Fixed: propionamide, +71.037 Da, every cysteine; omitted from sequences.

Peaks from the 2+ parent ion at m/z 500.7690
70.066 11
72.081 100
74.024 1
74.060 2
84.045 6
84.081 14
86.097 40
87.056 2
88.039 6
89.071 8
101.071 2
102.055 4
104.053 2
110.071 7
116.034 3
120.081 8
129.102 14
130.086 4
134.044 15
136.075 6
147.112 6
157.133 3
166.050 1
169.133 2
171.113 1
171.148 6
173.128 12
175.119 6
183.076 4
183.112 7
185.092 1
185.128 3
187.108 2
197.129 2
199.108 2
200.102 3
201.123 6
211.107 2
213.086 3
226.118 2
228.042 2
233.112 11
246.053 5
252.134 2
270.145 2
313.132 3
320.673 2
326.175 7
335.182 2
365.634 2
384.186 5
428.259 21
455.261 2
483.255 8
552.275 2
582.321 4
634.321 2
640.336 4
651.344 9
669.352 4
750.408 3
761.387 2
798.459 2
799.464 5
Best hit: VPTANVSVVD
Est. probability: 0.99
Formula: C43H73N11O16; Theoretical neutral mass: 999.5237 Da; Cleavages seen: 6 of 9; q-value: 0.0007; From protein: Glyceraldehyde-3-phosphate dehydrogenase (GAPDH, P04406); Observed mass: 999.523 Da; Order not shown by the fragments: V1-P2, T3-N5
Ion assignments:
70.066 11 imm. P
72.081 100 imm. V
74.024 1 unassigned
74.060 2 imm. T
84.045 6 unassigned
84.081 14 unassigned
86.097 40 unassigned
87.056 2 imm. N
88.039 6 imm. D
89.071 8 unassigned
101.071 2 unassigned
102.055 4 unassigned
104.053 2 unassigned
110.071 7 unassigned
116.034 3 y(1)-H2O
120.081 8 unassigned
129.102 14 unassigned
130.086 4 unassigned
134.044 15 y(1)
136.075 6 unassigned
147.112 6 unassigned
157.133 3 unassigned
166.050 1 unassigned
169.133 2 a(2)
171.113 1 unassigned
171.148 6 unassigned
173.128 12 unassigned
175.119 6 unassigned
183.076 4 unassigned
183.112 7 unassigned
185.092 1 unassigned
185.128 3 unassigned
187.108 2 unassigned
197.129 2 b(2)
199.108 2 unassigned
200.102 3 unassigned
201.123 6 unassigned
211.107 2 unassigned
213.086 3 unassigned
226.118 2 unassigned
228.042 2 unassigned
233.112 11 y(2)
246.053 5 unassigned
252.134 2 int(PTA-H2O)
270.145 2 int(PTA)
313.132 3 unassigned
320.673 2 unassigned
326.175 7 unassigned
335.182 2 unassigned
365.634 2 unassigned
384.186 5 int(PTAN)
428.259 21 unassigned
455.261 2 a(5)
483.255 8 b(5)
552.275 2 unassigned
582.321 4 b(6)
634.321 2 unassigned
640.336 4 unassigned
651.344 9 b(7)-H2O
669.352 4 b(7)
750.408 3 b(8)-H2O
761.387 2 unassigned
798.459 2 unassigned
799.464 5 unassigned

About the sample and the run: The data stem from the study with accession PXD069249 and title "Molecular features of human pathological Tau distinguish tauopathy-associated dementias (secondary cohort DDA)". In terms of species, the sample is from Homo sapiens. Proteins were proteolysed with trypsin. Acquired on Q Exactive HF with HCD.